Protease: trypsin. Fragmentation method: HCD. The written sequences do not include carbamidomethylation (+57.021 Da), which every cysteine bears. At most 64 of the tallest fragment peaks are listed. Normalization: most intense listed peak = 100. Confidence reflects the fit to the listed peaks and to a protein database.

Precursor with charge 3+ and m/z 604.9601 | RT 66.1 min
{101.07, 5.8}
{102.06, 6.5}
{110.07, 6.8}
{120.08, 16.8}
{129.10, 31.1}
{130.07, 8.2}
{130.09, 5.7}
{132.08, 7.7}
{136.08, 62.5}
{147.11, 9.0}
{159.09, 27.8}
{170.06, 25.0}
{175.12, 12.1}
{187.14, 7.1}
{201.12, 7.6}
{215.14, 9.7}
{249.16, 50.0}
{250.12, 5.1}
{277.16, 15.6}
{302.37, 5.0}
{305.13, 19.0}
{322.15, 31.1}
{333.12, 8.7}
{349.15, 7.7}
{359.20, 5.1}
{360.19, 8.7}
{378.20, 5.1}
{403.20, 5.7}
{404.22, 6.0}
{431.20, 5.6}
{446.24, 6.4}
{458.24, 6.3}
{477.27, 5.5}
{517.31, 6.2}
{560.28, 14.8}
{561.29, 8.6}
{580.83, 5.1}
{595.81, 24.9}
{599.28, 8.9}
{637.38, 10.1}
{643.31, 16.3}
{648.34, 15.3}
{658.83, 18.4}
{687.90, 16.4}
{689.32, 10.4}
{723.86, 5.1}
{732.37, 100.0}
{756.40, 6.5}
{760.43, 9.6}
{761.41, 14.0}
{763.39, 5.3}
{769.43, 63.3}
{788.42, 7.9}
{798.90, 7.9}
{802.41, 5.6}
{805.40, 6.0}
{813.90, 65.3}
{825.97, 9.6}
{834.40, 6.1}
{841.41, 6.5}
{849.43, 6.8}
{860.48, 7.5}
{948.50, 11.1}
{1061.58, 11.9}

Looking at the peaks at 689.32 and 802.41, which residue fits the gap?
For a gap of 113.09, the match is leucine or isoleucine (L/I), with residue mass 113.08.

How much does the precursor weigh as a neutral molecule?
1811.858 Da, obtained as 3 × (m/z − 1.00728).

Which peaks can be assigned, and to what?
175.12 -> y1, 359.20 -> y3, 446.24 -> y4, 560.28 -> y5, 689.32 -> y6, 802.41 -> y7, 658.83 -> y11++, 732.37 -> y12++, 813.90 -> y13++, 723.86 -> y12-NH3++, 322.15 -> a2, 599.28 -> prec-NH3+++, 101.07 -> immonium Q, 102.06 -> immonium E, 120.08 -> immonium F, 136.08 -> immonium Y, 159.09 -> immonium W

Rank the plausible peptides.
WYFTREQLENSPSR - 99%
Looks chimeric with: DSGKVTTVVATLGQGPER (3+), giving 458.24 -> y4, 643.31 -> y6, 756.40 -> y7, 788.42 -> b8